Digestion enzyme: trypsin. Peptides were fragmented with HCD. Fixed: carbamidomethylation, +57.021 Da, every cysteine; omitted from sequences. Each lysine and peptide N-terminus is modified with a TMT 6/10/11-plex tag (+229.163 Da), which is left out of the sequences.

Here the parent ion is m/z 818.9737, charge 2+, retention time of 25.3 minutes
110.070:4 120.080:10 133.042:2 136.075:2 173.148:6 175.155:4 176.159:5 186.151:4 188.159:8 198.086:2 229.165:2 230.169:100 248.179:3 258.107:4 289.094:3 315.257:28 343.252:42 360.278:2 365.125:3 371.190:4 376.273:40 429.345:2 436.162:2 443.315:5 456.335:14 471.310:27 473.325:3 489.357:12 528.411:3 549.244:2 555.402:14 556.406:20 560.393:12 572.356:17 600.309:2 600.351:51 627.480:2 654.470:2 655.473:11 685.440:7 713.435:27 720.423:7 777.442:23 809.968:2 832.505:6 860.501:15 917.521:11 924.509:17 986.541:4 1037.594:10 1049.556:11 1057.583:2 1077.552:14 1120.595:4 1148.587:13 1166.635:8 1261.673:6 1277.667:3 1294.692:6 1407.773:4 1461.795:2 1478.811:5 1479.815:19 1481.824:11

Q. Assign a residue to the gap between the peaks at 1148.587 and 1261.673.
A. Gap: 113.086 | Match: leucine or isoleucine (L/I) | Residue mass: 113.084

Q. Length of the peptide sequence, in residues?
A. 10 residues in total.

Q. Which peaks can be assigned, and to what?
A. y1 +K (376.27), y2 +I (489.36), y3 +A (560.39), y4 +C (720.42), y5 +G (777.44), y6 +F (924.51), y7 +L (1037.59), y8 +E (1166.64), y9 +Q (1294.69), b1 +L (343.25), b2 +Q (471.31), b3 +E (600.35), b4 +L (713.44), b5 +F (860.50), b6 +G (917.52), b7 +C (1077.55), b8 +A (1148.59), b9 +I (1261.67), y9-NH3 (1277.67), a1 (315.26), a2 (443.32), a3 (572.36), a4 (685.44), a5 (832.51), a7 (1049.56), a8 (1120.60), precursor-H2O++ (809.97), internal-QE (258.11), internal-GCA (289.09), internal-FGC (365.13), internal-QEL (371.19), internal-FGCA (436.16), immonium F (120.08), immonium C(cam) (133.04), intact tag (230.17)

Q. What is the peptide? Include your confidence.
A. LQELFGCAIK (99%)

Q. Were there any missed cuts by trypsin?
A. No, none.

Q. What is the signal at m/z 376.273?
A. At m/z 376.273 the ion is y1, which denotes the last residue (K), charge 1+.

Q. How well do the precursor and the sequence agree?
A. The calculated value is m/z 818.9785, and the resulting error is -5.8 ppm.

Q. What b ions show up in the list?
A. b1, b2, b3, b4, b5, b6, b7, b8 and b9.